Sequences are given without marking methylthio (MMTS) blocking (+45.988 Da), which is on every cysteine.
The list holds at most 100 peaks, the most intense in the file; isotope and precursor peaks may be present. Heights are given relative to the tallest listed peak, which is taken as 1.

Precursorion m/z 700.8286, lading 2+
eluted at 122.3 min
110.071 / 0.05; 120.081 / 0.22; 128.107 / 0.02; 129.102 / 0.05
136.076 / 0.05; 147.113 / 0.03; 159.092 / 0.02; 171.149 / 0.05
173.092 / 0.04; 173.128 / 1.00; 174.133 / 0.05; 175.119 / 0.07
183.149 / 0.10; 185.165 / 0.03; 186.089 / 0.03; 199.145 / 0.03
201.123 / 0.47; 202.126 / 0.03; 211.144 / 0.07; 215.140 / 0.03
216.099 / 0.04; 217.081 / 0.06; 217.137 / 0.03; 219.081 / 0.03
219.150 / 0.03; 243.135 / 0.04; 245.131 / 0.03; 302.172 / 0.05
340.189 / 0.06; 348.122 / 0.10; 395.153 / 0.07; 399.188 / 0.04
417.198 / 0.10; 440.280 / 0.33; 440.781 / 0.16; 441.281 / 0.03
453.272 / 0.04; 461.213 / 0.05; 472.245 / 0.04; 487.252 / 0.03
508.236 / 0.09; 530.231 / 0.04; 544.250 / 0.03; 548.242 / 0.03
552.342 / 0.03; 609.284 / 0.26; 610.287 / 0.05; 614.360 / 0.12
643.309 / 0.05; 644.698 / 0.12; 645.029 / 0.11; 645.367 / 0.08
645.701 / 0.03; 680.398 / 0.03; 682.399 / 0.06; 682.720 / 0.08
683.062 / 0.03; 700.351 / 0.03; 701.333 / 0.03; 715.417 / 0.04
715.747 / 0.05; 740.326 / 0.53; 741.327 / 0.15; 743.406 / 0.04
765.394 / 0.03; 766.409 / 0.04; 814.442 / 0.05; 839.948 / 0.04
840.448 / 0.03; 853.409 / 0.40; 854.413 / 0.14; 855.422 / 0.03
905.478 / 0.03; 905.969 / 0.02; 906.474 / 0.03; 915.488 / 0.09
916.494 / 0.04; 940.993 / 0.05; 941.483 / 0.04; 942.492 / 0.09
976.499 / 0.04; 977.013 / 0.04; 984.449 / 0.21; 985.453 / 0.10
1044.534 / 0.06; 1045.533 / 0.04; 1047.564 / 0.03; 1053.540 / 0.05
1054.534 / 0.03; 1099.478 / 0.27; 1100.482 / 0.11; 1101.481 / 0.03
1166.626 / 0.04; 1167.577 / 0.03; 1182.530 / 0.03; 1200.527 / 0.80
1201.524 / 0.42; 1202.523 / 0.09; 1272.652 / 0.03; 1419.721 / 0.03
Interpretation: TVTDMLMTICAR
Confidence in the match: 0.99
Other possibilities: none
PTMs: only the fixed ones | Molecular formula: C56H101N15O18S4 | Precursor error: +6.8 ppm | Explained intensity: 62% | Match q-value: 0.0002 | Source protein: Talin 1 (Tln1, G3V852) | Protein's organism: Rattus norvegicus | Residues whose order the peaks leave open: T1-V2, C10-A11
Peak identities:
y1: 175.119
y3: 395.153
y4: 508.236
y5: 609.284
y6: 740.326
y7: 853.409
y8: 984.449
y9: 1099.478
y10: 1200.527
b2: 201.123
b3: 302.172
b4: 417.198
b5: 548.242
b4-18: 399.188
b5-18: 530.231
b6-18: 643.309
a2: 173.128
int(TI): 215.140
int(TD): 217.081
int(ML-28): 217.137
int(ML): 245.131
int(TDM): 348.122
a2 M+1: 174.133
b2 M+1: 202.126
y5 M+1: 610.287
y6 M+1: 741.327
y7 M+1: 854.413
y7 M+2: 855.422
y8 M+1: 985.453
y9 M+1: 1100.482
y9 M+2: 1101.481
y10 M+1: 1201.524
y10 M+2: 1202.523

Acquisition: This one is from Rattus norvegicus. Conditions of this sample: strain: BXH6 recombinant inbred; material: liver; genotype: Tuft1 nonsense mutant. Proteolysis: trypsin. Fragmentation was carried out by HCD, with Orbitrap Exploris 480 as the instrument.